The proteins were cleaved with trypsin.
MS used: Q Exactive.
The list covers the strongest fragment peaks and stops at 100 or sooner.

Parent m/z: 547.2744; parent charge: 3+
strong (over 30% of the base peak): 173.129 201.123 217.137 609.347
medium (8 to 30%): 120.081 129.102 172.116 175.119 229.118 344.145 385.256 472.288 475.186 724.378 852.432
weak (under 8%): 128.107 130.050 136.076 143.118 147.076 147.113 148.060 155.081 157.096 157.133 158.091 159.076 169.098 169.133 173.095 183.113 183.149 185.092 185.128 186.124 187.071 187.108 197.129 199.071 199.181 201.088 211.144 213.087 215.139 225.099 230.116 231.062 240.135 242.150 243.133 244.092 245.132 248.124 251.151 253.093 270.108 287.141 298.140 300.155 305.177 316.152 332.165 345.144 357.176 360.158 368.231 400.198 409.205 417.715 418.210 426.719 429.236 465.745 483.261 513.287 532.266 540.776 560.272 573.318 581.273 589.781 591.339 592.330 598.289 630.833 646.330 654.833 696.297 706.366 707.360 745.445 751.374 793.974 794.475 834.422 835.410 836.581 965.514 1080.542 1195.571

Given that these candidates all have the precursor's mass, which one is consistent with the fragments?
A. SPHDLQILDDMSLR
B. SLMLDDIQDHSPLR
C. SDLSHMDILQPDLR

Select B (SLMLDDIQDHSPLR). Matched b and y ions: 2 for A, 18 for B and 2 for C.

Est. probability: 0.99
Annotation:
mz,ion
157.096,internal SP-CO
158.091,y1-NH3
173.129,a2
175.119,y1
183.113,b2-H2O
183.149,internal PL-CO
185.092,internal SP
201.123,b2
211.144,internal PL
217.137,internal LM-CO
225.099,internal HS
229.118,internal LD
231.062,internal DD
242.150,internal IQ
244.092,internal QD
245.132,internal LM
253.093,internal DH
305.177,y5(2+)
332.165,b3
344.145,internal LDD
357.176,internal DIQ
360.158,internal MLD
368.231,y3-NH3
385.256,y3
417.715,y7-H2O(2+)
418.210,y7-NH3(2+)
426.719,y7(2+)
472.288,y4
475.186,internal MLDD
483.261,y8(2+)
532.266,y9-NH3(2+)
540.776,y9(2+)
560.272,b5
589.781,y10-NH3(2+)
591.339,y5-H2O
598.289,y10(2+)
609.347,y5
654.833,y11(2+)
706.366,y6-H2O
724.378,y6
834.422,y7-H2O
835.410,y7-NH3
852.432,y7
965.514,y8
1080.542,y9
1195.571,y10